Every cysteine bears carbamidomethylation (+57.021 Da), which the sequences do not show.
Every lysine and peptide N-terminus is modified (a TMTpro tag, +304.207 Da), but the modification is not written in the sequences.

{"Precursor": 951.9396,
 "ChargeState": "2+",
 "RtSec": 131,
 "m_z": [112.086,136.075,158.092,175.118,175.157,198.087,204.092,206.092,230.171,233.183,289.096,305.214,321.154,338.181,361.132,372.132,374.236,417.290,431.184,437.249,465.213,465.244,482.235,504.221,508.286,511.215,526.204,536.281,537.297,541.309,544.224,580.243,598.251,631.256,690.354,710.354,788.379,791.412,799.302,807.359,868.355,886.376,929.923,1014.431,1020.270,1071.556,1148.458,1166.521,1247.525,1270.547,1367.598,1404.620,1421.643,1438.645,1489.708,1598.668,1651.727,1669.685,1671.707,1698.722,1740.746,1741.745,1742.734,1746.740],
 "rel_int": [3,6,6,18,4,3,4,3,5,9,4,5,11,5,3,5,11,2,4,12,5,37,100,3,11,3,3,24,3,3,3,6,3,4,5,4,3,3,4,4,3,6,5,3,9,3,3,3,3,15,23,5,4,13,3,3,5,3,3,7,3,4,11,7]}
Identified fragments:
112.09 → immonium R-NH3
136.08 → immonium Y
158.09 → y1-NH3
175.12 → y1
289.10 → CQ internal
305.21 → tag ion
321.15 → y2-NH3
338.18 → y2
437.25 → a1
465.21 → y4-NH3
465.24 → b1
482.24 → y4
508.29 → a2
536.28 → b2
690.35 → b4
807.36 → y7-NH3
1270.55 → y11
1367.60 → y12
1404.62 → b10-NH3
1421.64 → b10
1438.65 → y13
Match: CAPGTCQNLDGSYR
Confidence: 99%
Modified residues: only the fixed ones
Explained intensity: 64%
Bonds covered: 7 of 13
From protein: Fibrillin-1 (FBN1, P35555)
Residues: 1984-1997
Residues whose order the peaks leave open: T5-D10, G11-S12

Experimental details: The material is from Homo sapiens. Digestion was done with trypsin. The mass spectrometer used was Orbitrap Astral, with HCD as the fragmentation method.